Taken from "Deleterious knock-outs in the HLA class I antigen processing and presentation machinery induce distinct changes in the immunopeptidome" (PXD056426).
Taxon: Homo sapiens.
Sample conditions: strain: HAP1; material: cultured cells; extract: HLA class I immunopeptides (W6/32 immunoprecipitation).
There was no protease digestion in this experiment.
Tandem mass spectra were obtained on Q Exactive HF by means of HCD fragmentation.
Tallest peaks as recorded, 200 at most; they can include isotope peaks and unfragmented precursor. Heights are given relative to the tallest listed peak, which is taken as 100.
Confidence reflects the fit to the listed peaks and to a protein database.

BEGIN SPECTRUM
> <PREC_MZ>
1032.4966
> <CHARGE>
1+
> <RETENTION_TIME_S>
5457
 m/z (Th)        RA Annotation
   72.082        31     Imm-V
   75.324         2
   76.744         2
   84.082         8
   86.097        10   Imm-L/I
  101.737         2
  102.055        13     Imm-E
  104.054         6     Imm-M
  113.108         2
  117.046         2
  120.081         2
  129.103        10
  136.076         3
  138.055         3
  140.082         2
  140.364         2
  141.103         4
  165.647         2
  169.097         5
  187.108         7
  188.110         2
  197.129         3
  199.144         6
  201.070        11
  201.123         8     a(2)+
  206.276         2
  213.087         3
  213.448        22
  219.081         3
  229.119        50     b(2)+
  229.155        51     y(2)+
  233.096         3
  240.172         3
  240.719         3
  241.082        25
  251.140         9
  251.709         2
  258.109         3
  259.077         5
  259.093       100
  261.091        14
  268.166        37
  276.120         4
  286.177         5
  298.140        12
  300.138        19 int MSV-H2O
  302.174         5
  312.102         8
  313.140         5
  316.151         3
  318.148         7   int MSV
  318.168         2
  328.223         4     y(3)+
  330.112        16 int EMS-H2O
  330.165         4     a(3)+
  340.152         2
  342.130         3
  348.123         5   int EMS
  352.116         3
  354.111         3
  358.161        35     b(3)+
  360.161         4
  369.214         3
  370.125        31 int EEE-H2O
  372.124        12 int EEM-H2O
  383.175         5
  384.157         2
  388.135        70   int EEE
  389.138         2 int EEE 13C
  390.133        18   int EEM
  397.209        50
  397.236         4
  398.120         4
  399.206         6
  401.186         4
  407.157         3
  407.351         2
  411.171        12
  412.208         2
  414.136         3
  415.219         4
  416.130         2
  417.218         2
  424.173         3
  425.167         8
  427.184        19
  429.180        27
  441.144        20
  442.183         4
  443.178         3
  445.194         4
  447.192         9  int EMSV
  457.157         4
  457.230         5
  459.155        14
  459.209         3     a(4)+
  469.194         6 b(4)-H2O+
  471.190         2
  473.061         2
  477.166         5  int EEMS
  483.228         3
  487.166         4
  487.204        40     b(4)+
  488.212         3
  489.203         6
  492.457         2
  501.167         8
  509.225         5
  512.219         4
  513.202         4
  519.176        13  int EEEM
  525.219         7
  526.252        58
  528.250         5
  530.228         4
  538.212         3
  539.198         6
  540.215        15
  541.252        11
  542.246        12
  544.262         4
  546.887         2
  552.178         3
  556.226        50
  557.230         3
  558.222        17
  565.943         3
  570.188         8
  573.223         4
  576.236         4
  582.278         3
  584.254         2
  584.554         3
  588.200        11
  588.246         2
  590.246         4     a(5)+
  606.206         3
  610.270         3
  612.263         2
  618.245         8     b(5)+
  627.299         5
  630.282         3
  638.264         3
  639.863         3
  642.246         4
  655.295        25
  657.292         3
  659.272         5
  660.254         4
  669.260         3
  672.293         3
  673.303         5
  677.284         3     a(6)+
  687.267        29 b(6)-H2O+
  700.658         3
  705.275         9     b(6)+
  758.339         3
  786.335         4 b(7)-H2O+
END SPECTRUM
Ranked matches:
1. VEEEMSVPL [99%]
PTMs: none | Elemental formula: C44H73N9O17S | Error: +4.7 ppm | Share of listed intensity explained: 36% | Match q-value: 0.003 | Source protein: NADH dehydrogenase [ubiquinone] flavoprotein 1, mitochondrial (NDUFV1, P49821) | Location: 288-296 | Species: Homo sapiens | Neutral mass: 1031.489 Da | Stretches of unproven order: V1-E2, P8-L9